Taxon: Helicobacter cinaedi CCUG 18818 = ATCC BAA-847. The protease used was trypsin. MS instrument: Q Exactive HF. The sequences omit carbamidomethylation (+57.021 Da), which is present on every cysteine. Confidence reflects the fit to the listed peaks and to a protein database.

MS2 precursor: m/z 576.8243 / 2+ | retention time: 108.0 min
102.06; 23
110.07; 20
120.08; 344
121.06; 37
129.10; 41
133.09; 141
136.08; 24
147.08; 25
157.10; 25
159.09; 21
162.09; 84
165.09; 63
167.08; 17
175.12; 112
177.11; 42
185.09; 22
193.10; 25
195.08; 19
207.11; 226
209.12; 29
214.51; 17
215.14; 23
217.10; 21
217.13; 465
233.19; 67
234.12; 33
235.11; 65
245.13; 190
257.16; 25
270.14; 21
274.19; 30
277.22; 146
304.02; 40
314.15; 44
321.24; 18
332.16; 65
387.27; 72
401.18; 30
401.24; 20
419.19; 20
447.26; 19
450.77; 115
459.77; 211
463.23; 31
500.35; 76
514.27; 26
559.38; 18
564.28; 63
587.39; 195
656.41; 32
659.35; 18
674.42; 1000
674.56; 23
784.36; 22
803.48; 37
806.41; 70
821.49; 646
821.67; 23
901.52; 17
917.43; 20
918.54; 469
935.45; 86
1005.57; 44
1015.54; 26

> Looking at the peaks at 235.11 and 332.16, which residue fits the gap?
Here the gap is 97.05, a match for proline (P) with its residue mass of 97.05.

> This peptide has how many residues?
It contains 10 residues.

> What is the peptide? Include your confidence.
1. FSPFSSIIVR (almost certain, 99%)

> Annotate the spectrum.
674.42  y6
821.49  y7
918.54  y8
217.13  internal-PF-CO
120.08  imm F
207.11  a2
459.77  y8^2
587.39  y5
245.13  internal-PF
450.77  y8-H2O^2
175.12  y1
500.35  y4
387.27  y3
332.16  b3
235.11  b2
1005.57  y9
314.15  b3-H2O
803.48  y7-H2O
656.41  y6-H2O
274.19  y2
157.10  internal-SP-CO
257.16  y2-NH3
185.09  internal-SP
217.10  b2-H2O
401.24  internal-SSII
419.19  internal-SPFS
167.08  internal-SP-H2O

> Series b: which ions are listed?
b2 and b3.